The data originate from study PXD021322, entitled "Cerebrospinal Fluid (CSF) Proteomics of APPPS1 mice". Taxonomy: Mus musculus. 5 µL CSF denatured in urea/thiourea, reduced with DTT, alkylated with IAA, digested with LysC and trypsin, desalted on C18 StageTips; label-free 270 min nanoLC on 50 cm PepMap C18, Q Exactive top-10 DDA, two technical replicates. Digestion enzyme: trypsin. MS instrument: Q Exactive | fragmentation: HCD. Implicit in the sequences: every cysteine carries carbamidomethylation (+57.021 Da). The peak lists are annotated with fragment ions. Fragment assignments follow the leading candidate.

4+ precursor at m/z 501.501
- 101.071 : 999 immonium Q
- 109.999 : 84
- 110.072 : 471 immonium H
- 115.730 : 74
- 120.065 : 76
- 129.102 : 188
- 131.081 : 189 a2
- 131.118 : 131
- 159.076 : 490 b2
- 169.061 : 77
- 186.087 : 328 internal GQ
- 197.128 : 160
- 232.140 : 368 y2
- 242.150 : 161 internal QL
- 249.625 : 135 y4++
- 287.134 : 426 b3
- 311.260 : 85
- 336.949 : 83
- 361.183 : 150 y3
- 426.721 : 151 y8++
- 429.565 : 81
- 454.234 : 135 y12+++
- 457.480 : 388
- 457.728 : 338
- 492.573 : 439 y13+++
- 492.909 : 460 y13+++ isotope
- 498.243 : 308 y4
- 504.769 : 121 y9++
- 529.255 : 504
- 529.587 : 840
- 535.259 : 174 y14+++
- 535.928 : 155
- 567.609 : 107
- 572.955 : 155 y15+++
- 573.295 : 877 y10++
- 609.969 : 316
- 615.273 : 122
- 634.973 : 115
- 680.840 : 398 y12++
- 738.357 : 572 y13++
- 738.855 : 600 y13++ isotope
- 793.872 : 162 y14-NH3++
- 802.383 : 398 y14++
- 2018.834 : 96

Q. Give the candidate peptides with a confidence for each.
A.
* TGQLQDSQHRPSAVHEGR, 0.99